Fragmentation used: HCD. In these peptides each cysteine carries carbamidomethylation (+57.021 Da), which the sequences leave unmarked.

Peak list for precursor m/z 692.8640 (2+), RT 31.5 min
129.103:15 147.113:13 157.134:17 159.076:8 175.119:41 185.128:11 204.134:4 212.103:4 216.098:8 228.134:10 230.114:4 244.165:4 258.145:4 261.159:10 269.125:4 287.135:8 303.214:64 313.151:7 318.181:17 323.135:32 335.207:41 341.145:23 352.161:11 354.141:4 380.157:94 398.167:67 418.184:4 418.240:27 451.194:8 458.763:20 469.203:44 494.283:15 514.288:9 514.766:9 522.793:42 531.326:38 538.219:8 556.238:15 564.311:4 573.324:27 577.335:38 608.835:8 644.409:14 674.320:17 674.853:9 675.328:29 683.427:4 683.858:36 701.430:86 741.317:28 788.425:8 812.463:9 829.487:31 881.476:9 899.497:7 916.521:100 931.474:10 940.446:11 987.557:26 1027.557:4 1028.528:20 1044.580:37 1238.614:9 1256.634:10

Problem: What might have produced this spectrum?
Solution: [-17.0265]-QGATGASQGLLDRK
Probability: 0.99

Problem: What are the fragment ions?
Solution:
- y1-H2O+, 129.103
- y1+, 147.113
- internal-TG, 159.076
- a3+, 212.103
- internal-SQ, 216.098
- internal-GAT, 230.114
- internal-ASQ-H2O, 269.125
- internal-ASQ, 287.135
- y2+, 303.214
- a4+, 313.151
- b4-H2O+, 323.135
- b4+, 341.145
- b5-H2O+, 380.157
- b5+, 398.167
- y3+, 418.240
- b6-H2O+, 451.194
- y8++, 458.763
- b6+, 469.203
- y9++, 494.283
- y10++, 522.793
- y4+, 531.326
- b7+, 556.238
- y11-H2O++, 564.311
- y12++, 608.835
- y5+, 644.409
- precursor-H2O++, 683.858
- y6+, 701.430
- b9+, 741.317
- y7-NH3+, 812.463
- y7+, 829.487
- y8-NH3+, 899.497
- y8+, 916.521
- y9+, 987.557
- y10-NH3+, 1027.557
- y10+, 1044.580
- b13+, 1238.614

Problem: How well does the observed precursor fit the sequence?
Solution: That is an error of +2.0 ppm, since the calculated m/z is 692.8626.

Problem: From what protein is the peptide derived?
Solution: Syndecan-1 (SDC1, P18827), residues 237 to 250.

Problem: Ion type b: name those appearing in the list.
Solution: b4, b5, b6, b7, b9 and b13.

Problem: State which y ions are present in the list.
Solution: y1, y2, y3, y4, y5, y6, y7, y8, y9, y10 and y12.